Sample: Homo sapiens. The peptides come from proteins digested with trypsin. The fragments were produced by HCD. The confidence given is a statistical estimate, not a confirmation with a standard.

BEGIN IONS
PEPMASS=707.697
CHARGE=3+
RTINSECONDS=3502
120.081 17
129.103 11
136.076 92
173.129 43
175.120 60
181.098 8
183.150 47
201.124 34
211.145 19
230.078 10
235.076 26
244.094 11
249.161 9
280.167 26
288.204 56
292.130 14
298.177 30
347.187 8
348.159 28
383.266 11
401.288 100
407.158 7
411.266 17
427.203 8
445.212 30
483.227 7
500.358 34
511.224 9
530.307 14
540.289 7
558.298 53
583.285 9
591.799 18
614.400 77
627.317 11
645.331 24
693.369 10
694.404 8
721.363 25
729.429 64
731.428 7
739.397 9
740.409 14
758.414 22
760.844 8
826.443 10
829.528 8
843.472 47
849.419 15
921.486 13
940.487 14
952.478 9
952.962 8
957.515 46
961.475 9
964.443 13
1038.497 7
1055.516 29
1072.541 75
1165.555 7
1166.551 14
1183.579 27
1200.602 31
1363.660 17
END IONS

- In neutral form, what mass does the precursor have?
  2120.069 Da, found by subtracting 1.00728 from the m/z and multiplying the difference by 3.

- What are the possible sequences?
  1) LSPISM[Oxidation]LYQDNNDNVILR: 98%

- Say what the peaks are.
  [(175.120, "y1"), (288.204, "y2"), (401.288, "y3"), (500.358, "y4"), (614.400, "y5"), (729.429, "y6"), (843.472, "y7"), (957.515, "y8"), (1072.541, "y9"), (1200.602, "y10"), (1363.660, "y11"), (201.124, "b2"), (298.177, "b3"), (411.266, "b4"), (645.331, "b6"), (758.414, "b7"), (921.486, "b8"), (826.443, "y7-NH3"), (940.487, "y8-NH3"), (1055.516, "y9-NH3"), (1183.579, "y10-NH3"), (591.799, "y10-H2O 2+"), (280.167, "b3-H2O"), (627.317, "b6-H2O"), (740.409, "b7-H2O"), (173.129, "a2"), (383.266, "a4"), (183.150, "internal PI-CO"), (211.145, "internal PI"), (230.078, "internal DN"), (235.076, "internal SM[Oxidation]"), (244.094, "internal QD"), (292.130, "internal YQ"), (348.159, "internal ISM[Oxidation]"), (407.158, "internal YQD"), (445.212, "internal PISM[Oxidation]"), (511.224, "internal SM[Oxidation]LY"), (558.298, "internal PISM[Oxidation]L"), (721.363, "internal PISM[Oxidation]LY"), (136.076, "imm. Y")]

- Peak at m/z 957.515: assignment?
  m/z 957.515 corresponds to y8, i.e. the last 8 residues (NNDNVILR), charge 1+.

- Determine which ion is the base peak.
  m/z 401.288, ion y3, the last 3 residues (ILR), charge 1+.